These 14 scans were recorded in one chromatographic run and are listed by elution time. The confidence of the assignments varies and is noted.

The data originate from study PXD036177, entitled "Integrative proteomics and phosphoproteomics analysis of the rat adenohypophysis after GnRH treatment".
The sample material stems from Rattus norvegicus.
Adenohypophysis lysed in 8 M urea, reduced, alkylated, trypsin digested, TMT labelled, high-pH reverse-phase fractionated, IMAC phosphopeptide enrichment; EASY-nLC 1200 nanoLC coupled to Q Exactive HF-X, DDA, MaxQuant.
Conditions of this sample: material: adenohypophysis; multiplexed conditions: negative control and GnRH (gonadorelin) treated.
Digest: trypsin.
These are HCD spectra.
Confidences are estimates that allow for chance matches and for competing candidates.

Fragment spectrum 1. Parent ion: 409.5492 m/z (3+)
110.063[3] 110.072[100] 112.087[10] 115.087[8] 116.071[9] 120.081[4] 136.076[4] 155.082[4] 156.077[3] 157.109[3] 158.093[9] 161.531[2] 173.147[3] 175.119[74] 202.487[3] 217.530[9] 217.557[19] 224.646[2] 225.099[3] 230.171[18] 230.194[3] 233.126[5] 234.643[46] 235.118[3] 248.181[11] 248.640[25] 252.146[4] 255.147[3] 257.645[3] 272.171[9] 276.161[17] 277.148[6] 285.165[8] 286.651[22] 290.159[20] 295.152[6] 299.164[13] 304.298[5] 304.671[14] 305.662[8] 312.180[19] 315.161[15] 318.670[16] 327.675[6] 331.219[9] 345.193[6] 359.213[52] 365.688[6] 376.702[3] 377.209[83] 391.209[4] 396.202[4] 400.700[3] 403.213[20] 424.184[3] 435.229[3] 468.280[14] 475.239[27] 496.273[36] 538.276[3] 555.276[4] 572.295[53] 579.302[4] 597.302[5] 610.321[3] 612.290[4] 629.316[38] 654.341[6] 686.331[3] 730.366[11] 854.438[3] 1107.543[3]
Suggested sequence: [+229.1629]-EHTGPYHR as its M+1 isotope
Estimated confidence: almost certain
Bond coverage: 7 of 7 | Protein: E1A-binding protein p400 (Ep400, A0A0G2JU09)
Peak identities:
175.12,y1+
312.18,y2+
475.24,y3+
572.30,y4+
286.65,y4++
629.32,y5+
315.16,y5++
730.37,y6+
365.69,y6++
359.21,b1+
496.27,b2+
248.64,b2++
299.16,b3++
654.34,b4+
327.68,b4++
157.11,y1-H2O+
158.09,y1-NH3+
295.15,y2-NH3+
612.29,y5-NH3+
290.16,b3-H2O++
318.67,b4-H2O++
331.22,a1+
468.28,a2+
403.21,precursor-H2O+++
155.08,internal GP
110.07,imm(H)
112.09,imm(R-NH3)
136.08,imm(Y)
230.17,whole tag

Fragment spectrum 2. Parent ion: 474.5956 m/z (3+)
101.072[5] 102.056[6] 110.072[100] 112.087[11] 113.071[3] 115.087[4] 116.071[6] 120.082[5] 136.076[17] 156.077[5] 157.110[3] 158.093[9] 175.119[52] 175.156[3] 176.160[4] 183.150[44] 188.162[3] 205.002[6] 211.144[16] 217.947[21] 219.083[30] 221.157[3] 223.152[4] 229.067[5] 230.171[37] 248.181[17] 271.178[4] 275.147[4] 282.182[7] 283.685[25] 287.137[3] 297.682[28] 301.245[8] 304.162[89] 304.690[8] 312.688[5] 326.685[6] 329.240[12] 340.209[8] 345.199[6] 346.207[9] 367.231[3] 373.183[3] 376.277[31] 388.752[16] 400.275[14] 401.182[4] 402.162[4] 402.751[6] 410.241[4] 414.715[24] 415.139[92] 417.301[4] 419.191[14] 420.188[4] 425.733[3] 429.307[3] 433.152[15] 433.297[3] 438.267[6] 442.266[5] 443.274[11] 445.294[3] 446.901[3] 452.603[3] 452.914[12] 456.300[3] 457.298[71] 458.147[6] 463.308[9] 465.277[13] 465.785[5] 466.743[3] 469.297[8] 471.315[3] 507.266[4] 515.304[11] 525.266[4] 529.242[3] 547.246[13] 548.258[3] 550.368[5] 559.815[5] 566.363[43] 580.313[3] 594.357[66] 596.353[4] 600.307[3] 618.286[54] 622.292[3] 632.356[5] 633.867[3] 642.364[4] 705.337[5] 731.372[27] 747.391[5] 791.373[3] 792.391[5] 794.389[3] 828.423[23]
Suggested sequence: [+229.1629]-VAGHPLAQN[+0.9840]ER
Estimated confidence: almost certain
Bond coverage: 10 of 10 | Protein: Sorting nexin-3 (Snx3, Q5U211)
Peak identities:
175.12,y1+
304.16,y2+
419.19,y3+
547.25,y4+
618.29,y5+
731.37,y6+
828.42,y7+
414.72,y7++
329.24,b1+
400.28,b2+
457.30,b3+
594.36,b4+
297.68,b4++
346.21,b5++
402.75,b6++
438.27,b7++
559.82,b9++
157.11,y1-H2O+
158.09,y1-NH3+
287.14,y2-NH3+
401.18,y3-H2O+
402.16,y3-NH3+
529.24,y4-H2O+
301.25,a1+
429.31,a3+
566.36,a4+
183.15,internal PL-CO
211.14,internal PL
282.18,internal PLA
410.24,internal PLAQ
525.27,internal PLAQN[+0.9840]
101.07,imm(Q)
102.06,imm(E)
110.07,imm(H)
112.09,imm(R-NH3)
230.17,whole tag

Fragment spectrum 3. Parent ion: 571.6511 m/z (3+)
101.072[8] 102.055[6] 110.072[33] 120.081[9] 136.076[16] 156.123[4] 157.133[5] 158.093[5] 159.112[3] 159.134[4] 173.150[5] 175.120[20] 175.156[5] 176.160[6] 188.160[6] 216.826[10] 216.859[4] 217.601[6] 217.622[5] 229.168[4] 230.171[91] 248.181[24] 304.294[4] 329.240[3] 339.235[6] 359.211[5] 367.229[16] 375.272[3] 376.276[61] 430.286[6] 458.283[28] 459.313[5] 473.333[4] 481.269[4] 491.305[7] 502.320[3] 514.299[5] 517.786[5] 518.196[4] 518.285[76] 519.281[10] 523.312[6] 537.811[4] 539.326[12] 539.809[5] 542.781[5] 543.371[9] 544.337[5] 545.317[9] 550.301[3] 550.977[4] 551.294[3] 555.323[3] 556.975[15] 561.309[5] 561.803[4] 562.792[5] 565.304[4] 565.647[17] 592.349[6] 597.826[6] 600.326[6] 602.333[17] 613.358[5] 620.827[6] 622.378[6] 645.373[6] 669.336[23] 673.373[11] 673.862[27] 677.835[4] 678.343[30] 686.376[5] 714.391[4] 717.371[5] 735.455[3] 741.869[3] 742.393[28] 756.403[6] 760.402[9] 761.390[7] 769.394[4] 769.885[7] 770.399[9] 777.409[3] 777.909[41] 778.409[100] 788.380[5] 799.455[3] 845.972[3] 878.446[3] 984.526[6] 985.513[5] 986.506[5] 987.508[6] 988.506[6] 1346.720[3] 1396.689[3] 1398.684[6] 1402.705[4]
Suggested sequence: no peptide assigned

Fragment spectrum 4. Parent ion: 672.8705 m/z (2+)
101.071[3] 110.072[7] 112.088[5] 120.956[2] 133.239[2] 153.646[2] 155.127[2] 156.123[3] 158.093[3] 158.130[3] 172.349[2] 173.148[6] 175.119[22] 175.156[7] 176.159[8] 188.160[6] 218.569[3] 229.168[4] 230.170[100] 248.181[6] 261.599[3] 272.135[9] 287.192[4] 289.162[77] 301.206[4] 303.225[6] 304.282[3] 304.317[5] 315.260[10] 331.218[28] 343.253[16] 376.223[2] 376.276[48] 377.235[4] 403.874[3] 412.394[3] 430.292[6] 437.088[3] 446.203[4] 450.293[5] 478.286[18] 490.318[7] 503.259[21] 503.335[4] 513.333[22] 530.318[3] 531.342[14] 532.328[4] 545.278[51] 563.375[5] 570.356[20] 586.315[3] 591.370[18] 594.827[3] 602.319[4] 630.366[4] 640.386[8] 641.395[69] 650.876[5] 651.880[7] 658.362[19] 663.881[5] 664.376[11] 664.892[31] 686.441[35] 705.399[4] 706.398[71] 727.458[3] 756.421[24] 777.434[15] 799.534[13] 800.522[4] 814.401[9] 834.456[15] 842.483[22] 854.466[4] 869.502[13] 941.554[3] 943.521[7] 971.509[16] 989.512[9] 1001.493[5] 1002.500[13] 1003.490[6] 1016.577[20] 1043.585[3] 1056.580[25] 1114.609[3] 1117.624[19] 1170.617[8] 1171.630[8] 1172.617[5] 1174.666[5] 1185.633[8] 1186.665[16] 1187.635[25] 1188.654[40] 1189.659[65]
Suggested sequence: [+229.1629]-ISTPVDVN[+0.9840]NR
Estimated confidence: almost certain
Bond coverage: 8 of 9 | Protein: T-complex protein 1 subunit gamma (Cct3, Q6P502)
Peak identities:
175.12,y1+
289.16,y2+
503.26,y4+
814.40,y7+
1002.50,y9+
343.25,b1+
430.29,b2+
531.34,b3+
727.46,b5+
842.48,b6+
941.55,b7+
1056.58,b8+
1170.62,b9+
158.09,y1-NH3+
272.14,y2-NH3+
513.33,b3-H2O+
315.26,a1+
503.34,a3+
112.09,imm(R-NH3)
230.17,whole tag
1171.63,b9+ 13C

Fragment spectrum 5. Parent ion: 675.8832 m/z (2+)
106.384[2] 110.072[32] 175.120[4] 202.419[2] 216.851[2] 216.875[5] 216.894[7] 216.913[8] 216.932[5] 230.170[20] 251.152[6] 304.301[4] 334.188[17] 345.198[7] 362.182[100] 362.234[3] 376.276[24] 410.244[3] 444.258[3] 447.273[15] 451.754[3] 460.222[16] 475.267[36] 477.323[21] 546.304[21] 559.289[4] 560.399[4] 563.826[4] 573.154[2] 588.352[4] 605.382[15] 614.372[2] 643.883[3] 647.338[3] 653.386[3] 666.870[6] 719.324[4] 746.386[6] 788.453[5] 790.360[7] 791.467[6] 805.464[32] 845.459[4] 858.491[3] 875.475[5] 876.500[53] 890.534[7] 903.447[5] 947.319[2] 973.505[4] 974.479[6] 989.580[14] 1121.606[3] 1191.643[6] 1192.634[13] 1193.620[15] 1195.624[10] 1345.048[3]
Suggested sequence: [+229.1629]-DDVC[+57.0215]AIAK[+229.1629] as its M+1 isotope
Estimated confidence: almost certain
Bond coverage: 7 of 7 | Protein: Di-N-acetylchitobiase (Ctbs, Q01460)
Peak identities:
376.28,y1+
560.40,y3+
791.47,y5+
890.53,y6+
345.20,b1+
460.22,b2+
559.29,b3+
719.32,b4+
790.36,b5+
903.45,b6+
974.48,b7+
666.87,precursor-NH3++
230.17,whole tag

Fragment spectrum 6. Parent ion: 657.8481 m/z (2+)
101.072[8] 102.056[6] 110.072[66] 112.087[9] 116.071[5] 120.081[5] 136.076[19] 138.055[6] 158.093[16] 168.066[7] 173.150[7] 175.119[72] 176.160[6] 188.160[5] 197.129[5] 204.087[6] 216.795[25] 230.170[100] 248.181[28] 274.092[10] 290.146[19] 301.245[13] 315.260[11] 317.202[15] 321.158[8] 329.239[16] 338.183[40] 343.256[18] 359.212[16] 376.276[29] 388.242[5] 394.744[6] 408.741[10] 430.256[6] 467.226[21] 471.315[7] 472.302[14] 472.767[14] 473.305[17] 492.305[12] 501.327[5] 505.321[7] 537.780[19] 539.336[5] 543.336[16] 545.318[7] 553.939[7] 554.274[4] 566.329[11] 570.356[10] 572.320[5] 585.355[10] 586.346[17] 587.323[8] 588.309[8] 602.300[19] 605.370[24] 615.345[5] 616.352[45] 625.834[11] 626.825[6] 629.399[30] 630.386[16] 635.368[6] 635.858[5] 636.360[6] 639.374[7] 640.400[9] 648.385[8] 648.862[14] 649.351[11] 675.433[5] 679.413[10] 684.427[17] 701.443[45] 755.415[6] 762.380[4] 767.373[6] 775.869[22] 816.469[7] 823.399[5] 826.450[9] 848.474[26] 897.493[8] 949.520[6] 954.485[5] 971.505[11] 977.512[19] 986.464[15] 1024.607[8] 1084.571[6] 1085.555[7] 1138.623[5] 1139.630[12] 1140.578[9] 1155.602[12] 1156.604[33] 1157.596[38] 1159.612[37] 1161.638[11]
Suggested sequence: [+229.1629]-VYLQN[+0.9840]EYR
Estimated confidence: highly likely
Next best: [+229.1629]-VYLQ[+0.9840]NEYR, less likely
The peaks do not settle the modification site.
Bond coverage: 5 of 7 | Protein: Leucine-rich PPR motif-containing protein, mitochondrial (Lrpprc, Q5SGE0)
Peak identities, taking the likeliest candidate:
175.12,y1+
338.18,y2+
467.23,y3+
823.40,y6+
986.46,y7+
329.24,b1+
492.31,b2+
848.47,b5+
977.51,b6+
1140.58,b7+
158.09,y1-NH3+
321.16,y2-NH3+
301.25,a1+
949.52,a6+
101.07,imm(Q)
102.06,imm(E)
112.09,imm(R-NH3)
136.08,imm(Y)
230.17,whole tag

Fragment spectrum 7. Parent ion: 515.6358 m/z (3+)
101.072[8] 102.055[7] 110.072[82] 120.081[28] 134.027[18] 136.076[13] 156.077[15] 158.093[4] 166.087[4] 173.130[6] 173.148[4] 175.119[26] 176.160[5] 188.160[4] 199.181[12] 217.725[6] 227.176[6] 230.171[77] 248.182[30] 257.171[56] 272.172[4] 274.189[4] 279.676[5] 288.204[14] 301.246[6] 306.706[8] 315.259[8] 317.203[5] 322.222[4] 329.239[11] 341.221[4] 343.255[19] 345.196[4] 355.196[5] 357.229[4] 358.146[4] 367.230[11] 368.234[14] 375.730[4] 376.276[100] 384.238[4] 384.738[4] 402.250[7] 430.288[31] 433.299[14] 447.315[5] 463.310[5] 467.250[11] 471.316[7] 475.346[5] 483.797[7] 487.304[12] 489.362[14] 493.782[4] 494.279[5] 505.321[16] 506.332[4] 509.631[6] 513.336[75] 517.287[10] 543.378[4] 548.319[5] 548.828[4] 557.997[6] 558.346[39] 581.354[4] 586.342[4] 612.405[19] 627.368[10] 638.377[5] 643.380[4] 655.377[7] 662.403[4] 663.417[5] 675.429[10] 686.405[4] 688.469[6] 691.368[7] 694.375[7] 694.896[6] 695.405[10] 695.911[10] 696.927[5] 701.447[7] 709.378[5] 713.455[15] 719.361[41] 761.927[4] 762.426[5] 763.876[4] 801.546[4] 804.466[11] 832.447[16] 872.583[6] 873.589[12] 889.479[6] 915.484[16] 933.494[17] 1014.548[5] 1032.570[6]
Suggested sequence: [+229.1629]-SIQ[+0.9840]C[+57.0215]LTVHK[+229.1629]
Estimated confidence: more likely than not
Peak identities:
376.28,y1+
513.34,y2+
257.17,y2++
612.41,y3+
306.71,y3++
713.46,y4+
357.23,y4++
317.20,b1+
430.29,b2+
719.36,b4+
832.45,b5+
933.49,b6+
1032.57,b7+
915.48,b6-H2O+
1014.55,b7-H2O+
691.37,a4+
509.63,precursor-H2O+++
110.07,imm(H)
230.17,whole tag

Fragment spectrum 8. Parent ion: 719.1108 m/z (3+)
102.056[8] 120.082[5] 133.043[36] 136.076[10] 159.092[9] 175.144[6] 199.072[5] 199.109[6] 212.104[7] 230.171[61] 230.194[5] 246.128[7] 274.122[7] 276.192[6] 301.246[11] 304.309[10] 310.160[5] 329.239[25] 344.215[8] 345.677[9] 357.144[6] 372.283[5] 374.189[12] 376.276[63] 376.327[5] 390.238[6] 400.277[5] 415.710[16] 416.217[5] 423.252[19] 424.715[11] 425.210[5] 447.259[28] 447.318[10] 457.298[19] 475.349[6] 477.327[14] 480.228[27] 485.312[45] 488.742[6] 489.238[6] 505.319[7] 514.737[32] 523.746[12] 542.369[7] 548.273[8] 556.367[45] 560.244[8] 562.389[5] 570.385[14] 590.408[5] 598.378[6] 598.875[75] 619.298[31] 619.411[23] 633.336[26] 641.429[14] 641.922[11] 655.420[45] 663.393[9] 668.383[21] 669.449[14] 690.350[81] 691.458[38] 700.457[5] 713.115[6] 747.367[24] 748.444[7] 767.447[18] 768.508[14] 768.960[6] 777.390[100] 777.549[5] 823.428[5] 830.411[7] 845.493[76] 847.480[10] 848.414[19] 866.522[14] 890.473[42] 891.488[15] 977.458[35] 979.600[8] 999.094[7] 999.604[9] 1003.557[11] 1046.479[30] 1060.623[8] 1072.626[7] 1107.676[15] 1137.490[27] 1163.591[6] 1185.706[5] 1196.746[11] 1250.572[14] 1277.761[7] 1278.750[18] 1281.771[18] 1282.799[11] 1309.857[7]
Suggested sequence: [+229.1629]-LK[+229.1629]GPDINLPEGSVK[+229.1629] as its M+1 isotope
Estimated confidence: almost certain
Bond coverage: 7 of 13 | Protein: AHNAK nucleoprotein (Ahnak, A0ABK0LFP9)
Peak identities:
376.28,y1+
475.35,y2+
748.44,y5+
845.49,y6+
423.25,y6++
1072.63,y8+
1185.71,y9+
485.31,b5++
1196.75,b7+
598.88,b7++
655.42,b8++
102.06,imm(E)
230.17,whole tag

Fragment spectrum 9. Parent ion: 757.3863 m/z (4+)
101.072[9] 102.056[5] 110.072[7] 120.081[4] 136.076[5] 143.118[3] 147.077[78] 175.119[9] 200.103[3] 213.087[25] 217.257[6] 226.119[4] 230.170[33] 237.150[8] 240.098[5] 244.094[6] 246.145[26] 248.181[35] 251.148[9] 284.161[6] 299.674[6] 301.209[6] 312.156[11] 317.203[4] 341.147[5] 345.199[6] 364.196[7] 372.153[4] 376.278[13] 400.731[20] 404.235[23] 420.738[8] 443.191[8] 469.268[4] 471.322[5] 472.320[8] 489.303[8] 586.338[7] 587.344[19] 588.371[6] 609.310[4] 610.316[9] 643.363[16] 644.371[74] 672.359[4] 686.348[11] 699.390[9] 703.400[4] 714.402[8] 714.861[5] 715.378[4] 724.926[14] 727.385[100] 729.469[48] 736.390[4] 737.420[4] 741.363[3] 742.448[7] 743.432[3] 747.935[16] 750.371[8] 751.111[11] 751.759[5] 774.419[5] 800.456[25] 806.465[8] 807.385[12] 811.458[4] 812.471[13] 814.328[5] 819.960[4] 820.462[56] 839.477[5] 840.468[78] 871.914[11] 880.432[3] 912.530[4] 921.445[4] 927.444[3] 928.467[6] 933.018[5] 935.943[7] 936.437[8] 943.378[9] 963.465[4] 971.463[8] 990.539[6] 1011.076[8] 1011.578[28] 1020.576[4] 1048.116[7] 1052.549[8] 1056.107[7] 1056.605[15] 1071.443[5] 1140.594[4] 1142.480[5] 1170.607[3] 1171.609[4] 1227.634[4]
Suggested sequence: [+229.1629]-SSPPELPDVMK[+229.1629]PQDSGGSANEQAVQ
Estimated confidence: highly likely
Bond coverage: 10 of 24 | Termini: one end was not made by the enzyme
Peak identities:
147.08,y1+
246.15,y2+
317.20,b1+
404.24,b2+
727.39,b5+
840.47,b6+
1052.55,b8+
820.46,b11++
933.02,b13++
990.54,b14++
811.46,b11-H2O++
699.39,a5+
812.47,a6+
312.16,internal PDV
341.15,internal PQD
372.15,internal NEQ
443.19,internal ANEQ
588.37,internal VMK[+229.1629]
703.40,internal DVMK[+229.1629]
800.46,internal PDVMK[+229.1629]
101.07,imm(Q)
102.06,imm(E)
230.17,whole tag

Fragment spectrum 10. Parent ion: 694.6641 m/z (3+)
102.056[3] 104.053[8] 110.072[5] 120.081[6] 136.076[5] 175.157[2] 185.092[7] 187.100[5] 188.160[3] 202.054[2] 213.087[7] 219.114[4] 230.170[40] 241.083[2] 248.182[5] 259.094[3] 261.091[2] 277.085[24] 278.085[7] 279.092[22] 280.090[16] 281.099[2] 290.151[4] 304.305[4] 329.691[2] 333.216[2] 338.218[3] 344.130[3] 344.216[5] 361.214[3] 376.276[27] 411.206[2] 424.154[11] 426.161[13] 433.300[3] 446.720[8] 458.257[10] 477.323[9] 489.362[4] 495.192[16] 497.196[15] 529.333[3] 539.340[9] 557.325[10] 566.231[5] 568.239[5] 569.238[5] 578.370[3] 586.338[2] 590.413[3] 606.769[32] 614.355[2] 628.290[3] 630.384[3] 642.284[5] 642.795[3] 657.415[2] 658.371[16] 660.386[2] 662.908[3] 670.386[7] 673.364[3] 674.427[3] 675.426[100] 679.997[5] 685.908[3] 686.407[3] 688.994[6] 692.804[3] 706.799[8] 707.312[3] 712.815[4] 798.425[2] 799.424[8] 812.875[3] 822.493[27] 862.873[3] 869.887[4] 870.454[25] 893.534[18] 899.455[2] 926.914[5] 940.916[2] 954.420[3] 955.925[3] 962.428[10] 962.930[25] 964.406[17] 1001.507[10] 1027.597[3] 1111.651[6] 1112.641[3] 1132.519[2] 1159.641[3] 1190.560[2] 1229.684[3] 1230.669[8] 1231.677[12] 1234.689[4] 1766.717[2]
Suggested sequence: [+229.1629]-NNVTPDMMEEMYK[+229.1629] with a sodium ion in place of a proton (+21.982 Da) (unlocalised)
Estimated confidence: highly likely
Peak identities:
376.28,y1+
539.34,y2+
670.39,y3+
799.42,y4+
606.77,y7++
712.82,y9++
812.88,y11++
869.89,y12++
344.22,b1+
458.26,b2+
557.33,b3+
658.37,b4+
870.45,b6+
1001.51,b7+
1132.52,b8+
529.33,a3+
688.99,precursor-NH3+++
344.13,internal PDM
424.15,internal EMY
102.06,imm(E)
104.05,imm(M)
136.08,imm(Y)
230.17,whole tag

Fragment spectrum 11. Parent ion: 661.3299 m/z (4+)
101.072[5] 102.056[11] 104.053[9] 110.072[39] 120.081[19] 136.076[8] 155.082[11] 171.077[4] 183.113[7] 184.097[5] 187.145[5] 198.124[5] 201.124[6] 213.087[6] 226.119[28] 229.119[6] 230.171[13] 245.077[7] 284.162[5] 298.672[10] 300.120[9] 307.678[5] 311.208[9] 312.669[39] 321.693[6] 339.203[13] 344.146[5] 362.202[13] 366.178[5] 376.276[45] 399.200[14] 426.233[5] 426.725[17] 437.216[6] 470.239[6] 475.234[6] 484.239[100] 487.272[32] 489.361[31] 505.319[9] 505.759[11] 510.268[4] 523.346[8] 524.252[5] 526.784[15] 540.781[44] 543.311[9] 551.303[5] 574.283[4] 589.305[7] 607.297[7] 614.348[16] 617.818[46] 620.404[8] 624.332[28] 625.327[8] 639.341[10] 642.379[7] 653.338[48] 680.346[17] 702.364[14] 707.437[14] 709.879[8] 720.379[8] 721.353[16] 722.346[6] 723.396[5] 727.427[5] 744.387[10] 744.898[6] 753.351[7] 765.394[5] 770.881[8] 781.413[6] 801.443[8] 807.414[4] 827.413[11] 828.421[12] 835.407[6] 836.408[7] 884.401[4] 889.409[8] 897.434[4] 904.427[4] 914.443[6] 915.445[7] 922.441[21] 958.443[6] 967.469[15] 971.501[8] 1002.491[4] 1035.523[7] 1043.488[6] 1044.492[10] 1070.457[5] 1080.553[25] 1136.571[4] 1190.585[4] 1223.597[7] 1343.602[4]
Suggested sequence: [+229.1629]-NAQAIEDMVGYAQETQHEK[+229.1629] plus a sodium ion in place of a proton (+21.982 Da), site not determined
Estimated confidence: more likely than not
Peak identities:
376.28,y1+
505.32,y2+
642.38,y3+
321.69,y3++
721.35,y10++
770.88,y11++
836.41,y12++
958.44,y14++
543.31,b3+
614.35,b4+
727.43,b5+
971.50,b7+
101.07,imm(Q)
102.06,imm(E)
104.05,imm(M)
110.07,imm(H)
136.08,imm(Y)
230.17,whole tag

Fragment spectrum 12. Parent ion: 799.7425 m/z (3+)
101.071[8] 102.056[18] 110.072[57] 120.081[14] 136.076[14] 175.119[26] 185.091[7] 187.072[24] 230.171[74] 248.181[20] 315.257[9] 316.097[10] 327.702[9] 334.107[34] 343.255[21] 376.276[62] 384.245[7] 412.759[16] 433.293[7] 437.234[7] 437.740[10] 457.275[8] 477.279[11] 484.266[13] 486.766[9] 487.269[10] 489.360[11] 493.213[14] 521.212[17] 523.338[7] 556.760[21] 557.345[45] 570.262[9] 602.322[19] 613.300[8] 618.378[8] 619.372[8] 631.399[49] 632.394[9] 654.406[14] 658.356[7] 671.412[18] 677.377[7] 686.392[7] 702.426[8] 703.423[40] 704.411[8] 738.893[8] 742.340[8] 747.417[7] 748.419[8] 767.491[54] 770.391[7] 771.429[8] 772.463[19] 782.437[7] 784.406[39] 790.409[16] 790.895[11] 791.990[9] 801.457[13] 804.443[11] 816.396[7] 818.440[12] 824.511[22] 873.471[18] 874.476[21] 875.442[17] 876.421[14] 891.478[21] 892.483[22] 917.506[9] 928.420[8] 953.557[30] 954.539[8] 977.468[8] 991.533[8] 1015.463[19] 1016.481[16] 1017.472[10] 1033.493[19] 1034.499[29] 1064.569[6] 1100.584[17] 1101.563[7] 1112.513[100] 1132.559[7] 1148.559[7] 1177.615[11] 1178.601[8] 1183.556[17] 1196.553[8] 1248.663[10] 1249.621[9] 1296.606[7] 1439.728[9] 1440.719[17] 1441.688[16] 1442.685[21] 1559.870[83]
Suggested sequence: [+229.1629]-LVDPLGEM[+15.9949]LAPSWEEHATR as its M+1 isotope
Estimated confidence: almost certain
Bond coverage: 15 of 18 | Protein: Phosphoacetylglucosamine mutase (Pgm3, A6I1U8)
Peak identities:
175.12,y1+
484.27,y4+
613.30,y5+
742.34,y6+
928.42,y7+
1015.46,y8+
1112.51,y9+
556.76,y9++
1183.56,y10+
343.26,b1+
557.35,b3+
654.41,b4+
767.49,b5+
824.51,b6+
953.56,b7+
1100.58,b8+
315.26,a1+
316.10,internal GEM[+15.9949]-H2O
334.11,internal GEM[+15.9949]
102.06,imm(E)
110.07,imm(H)
230.17,whole tag

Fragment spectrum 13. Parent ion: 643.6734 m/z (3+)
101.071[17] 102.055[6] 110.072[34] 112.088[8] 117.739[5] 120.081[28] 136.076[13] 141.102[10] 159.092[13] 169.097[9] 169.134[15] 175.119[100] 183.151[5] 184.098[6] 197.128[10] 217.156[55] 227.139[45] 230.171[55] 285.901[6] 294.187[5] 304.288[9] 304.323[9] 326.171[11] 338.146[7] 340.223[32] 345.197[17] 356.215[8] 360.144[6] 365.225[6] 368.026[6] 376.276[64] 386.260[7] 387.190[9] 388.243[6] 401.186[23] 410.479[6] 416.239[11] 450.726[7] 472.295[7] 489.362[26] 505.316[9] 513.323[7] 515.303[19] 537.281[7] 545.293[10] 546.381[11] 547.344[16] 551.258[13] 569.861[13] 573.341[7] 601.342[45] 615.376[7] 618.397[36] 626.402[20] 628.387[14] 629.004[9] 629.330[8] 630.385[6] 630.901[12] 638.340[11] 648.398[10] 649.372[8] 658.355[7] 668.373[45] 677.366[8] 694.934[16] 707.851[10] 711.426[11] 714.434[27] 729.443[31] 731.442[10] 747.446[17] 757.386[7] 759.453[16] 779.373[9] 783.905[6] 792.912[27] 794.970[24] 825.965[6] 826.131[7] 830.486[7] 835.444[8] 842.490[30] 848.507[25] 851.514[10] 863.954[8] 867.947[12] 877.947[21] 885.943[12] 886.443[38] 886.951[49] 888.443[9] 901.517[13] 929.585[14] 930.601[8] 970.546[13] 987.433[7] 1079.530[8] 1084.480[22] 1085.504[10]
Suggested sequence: [+229.1629]-DAVITVPAFFNQAER with a sodium ion in place of a proton (+21.982 Da) (unlocalised)
Estimated confidence: highly likely
Protein: Hypoxia up-regulated protein 1 (Hyou1, Q63617)
Peak identities:
175.12,y1+
551.26,y9++
707.85,y12++
757.39,y13++
792.91,y14++
345.20,b1+
416.24,b2+
515.30,b3+
628.39,b4+
987.43,y8-NH3+
1084.48,y9-NH3+
783.91,y14-H2O++
711.43,b5-H2O+
388.24,a2+
101.07,imm(Q)
112.09,imm(R-NH3)
120.08,imm(F)
230.17,whole tag

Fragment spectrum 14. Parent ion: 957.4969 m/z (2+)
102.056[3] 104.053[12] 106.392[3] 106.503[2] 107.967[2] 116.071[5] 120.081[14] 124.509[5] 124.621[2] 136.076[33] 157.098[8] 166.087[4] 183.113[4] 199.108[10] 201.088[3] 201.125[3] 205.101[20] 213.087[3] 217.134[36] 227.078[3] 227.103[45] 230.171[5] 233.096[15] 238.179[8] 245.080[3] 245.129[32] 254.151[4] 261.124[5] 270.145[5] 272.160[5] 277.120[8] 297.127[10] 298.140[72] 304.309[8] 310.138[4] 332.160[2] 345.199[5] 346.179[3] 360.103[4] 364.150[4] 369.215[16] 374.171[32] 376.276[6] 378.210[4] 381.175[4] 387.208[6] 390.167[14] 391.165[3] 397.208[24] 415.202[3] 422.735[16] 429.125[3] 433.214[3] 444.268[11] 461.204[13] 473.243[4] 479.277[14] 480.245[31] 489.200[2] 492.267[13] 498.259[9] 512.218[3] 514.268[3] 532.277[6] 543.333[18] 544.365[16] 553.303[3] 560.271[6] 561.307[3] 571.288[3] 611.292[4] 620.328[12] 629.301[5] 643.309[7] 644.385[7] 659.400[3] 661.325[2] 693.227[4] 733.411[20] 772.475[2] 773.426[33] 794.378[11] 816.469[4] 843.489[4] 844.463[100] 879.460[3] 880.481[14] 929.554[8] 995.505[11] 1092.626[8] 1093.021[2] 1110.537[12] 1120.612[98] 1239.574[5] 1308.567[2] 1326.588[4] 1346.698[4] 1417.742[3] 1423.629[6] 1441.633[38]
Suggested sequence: [+229.1629]-DVVTEAIYPEAVTMF
Estimated confidence: almost certain
Bond coverage: 11 of 14 | Termini: one end was not made by the enzyme
Peak identities:
166.09,y1+
297.13,y2+
794.38,y7+
345.20,b1+
444.27,b2+
543.33,b3+
644.39,b4+
773.43,b5+
844.46,b6+
1120.61,b8+
1346.70,b10+
1417.74,b11+
816.47,a6+
254.15,internal AVT-H2O
272.16,internal AVT
298.14,internal PEA
390.17,internal YPE
397.21,internal PEAV
461.20,internal YPEA
498.26,internal PEAVT
629.30,internal PEAVTM
102.06,imm(E)
104.05,imm(M)
120.08,imm(F)
136.08,imm(Y)
230.17,whole tag